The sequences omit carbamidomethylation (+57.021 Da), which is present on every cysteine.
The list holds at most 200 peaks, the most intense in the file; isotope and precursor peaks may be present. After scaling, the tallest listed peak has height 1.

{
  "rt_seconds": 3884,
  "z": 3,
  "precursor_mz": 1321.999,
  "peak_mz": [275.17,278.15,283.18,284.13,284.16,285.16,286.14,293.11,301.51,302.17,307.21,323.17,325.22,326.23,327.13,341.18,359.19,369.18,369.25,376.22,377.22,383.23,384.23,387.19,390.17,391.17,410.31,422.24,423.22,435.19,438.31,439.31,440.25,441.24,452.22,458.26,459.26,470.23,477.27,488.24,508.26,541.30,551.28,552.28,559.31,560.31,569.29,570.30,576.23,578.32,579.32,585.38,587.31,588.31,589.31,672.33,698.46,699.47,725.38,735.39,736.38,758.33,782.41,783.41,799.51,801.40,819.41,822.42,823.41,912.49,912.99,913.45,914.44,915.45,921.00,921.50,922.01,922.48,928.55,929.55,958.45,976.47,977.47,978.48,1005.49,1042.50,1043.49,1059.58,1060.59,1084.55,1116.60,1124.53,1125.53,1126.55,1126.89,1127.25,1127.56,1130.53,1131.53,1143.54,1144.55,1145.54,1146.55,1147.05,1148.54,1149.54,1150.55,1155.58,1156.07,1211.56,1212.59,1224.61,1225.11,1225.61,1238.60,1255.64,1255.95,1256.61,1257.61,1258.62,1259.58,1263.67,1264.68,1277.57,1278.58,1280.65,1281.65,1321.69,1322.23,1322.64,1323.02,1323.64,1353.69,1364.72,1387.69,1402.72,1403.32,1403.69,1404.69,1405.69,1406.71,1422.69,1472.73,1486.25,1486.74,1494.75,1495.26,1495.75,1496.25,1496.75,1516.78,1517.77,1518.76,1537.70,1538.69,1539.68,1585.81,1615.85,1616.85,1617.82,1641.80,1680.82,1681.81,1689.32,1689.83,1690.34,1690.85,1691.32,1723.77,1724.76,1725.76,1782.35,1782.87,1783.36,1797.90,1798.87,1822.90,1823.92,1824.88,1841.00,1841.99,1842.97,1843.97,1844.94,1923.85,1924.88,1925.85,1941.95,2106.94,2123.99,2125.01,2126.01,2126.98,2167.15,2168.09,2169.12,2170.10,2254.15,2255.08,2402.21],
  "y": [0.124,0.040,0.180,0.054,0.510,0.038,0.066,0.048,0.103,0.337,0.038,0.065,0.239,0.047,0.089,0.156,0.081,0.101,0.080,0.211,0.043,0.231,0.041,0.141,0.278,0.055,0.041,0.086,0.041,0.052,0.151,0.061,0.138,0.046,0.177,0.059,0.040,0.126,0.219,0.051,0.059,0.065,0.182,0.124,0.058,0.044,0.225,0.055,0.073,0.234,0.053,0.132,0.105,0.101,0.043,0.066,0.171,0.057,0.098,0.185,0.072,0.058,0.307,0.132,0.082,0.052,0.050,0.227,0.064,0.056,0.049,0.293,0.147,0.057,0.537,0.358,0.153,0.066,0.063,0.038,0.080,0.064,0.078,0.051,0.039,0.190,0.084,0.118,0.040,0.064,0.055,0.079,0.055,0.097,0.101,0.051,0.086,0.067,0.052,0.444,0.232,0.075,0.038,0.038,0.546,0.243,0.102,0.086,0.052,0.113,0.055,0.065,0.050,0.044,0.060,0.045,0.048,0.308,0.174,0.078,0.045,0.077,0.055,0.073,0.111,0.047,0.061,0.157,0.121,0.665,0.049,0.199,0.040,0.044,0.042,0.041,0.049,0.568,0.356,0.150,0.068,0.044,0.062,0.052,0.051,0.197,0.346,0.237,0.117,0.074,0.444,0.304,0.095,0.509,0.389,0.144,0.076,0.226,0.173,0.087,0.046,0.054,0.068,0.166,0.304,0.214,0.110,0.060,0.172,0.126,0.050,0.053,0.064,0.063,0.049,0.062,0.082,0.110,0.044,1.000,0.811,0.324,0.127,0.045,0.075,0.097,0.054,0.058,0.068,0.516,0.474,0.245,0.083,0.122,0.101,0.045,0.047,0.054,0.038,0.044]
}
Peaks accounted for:
- 275.17: y2
- 376.22: y3
- 477.27: y4
- 578.32: y5
- 725.38: y6
- 782.41: y7
- 913.45: y8
- 1042.50: y9
- 1143.54: y10
- 1256.61: y11
- 1403.69: y12
- 1516.78: y13
- 1615.85: y14
- 1841.00: y16
- 921.00: y16(2+)
- 2254.15: y20
- 1353.69: y24(2+)
- 1494.75: y27(2+)
- 1689.32: y30(2+)
- 1782.35: y32(2+)
- 302.17: b3
- 458.26: b5
- 587.31: b6
- 976.47: b9
- 1130.53: b11
- 2123.99: b20
- 1224.61: b23(2+)
- 359.19: y3-17
- 1238.60: y11-18
- 912.49: y16-17(2+)
- 1486.25: y27-17(2+)
- 1680.82: y30-17(2+)
- 1822.90: y33-18(2+)
- 284.16: b3-18
- 383.23: b4-18
- 440.25: b5-18
- 569.29: b6-18
- 958.45: b9-18
- 1387.69: b13-18
- 2106.94: b20-17
- 1402.72: b26-17(2+)
- 559.31: a6
- 283.18: int(PGK)
- 284.13: int(GEP)
- 286.14: int(VGE)
- 293.11: int(YE)
- 325.22: int(PKV)
- 327.13: int(PND)
- 341.18: int(DPK)
- 387.19: int(TVGE)
- 390.17: int(EPY)
- 438.31: int(PKVI)
- 552.28: int(PNDPK)
- 588.31: int(PGKFSA)
- 672.33: int(PYEPGK)
- 698.46: int(PKVIFL)
- 285.16: b3-18 M+1
- 326.23: int(PKV) M+1
- 377.22: y3 M+1
- 384.23: b4-18 M+1
- 391.17: int(EPY) M+1
- 439.31: int(PKVI) M+1
- 560.31: a6 M+1
- 570.30: b6-18 M+1
- 579.32: y5 M+1
- 699.47: int(PKVIFL) M+1
- 783.41: y7 M+1
- 912.99: y16-17(2+) M+1
- 914.44: y8 M+1
- 915.45: y8 M+2
- 921.50: y16(2+) M+1
- 922.01: y16(2+) M+2
- 1131.53: b11 M+1
- 1144.55: y10 M+1
- 1225.11: b23(2+) M+1
- 1225.61: b23(2+) M+2
- 1257.61: y11 M+1
- 1258.62: y11 M+2
- 1404.69: y12 M+1
- 1405.69: y12 M+2
- 1486.74: y27-17(2+) M+1
- 1495.26: y27(2+) M+1
- 1495.75: y27(2+) M+2
- 1496.25: y27(2+) M+3
- 1517.77: y13 M+1
- 1616.85: y14 M+1
- 1689.83: y30(2+) M+1
- 1690.34: y30(2+) M+2
- 1690.85: y30(2+) M+3
- 1782.87: y32(2+) M+1
- 1783.36: y32(2+) M+2
Hits:
- TVTVGEPYEPGKFSAFSPNDPKVIFLTEMGFTTTQK | 99%
Bond coverage: 22 of 35
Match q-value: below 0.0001
Precursor neutral mass: 3962.975 Da

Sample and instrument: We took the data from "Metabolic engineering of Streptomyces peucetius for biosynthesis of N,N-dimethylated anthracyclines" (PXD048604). The sample was obtained from Streptomyces peucetius subsp. caesius. Enzyme: trypsin. Recorded with HCD fragmentation (instrument: Q Exactive HF).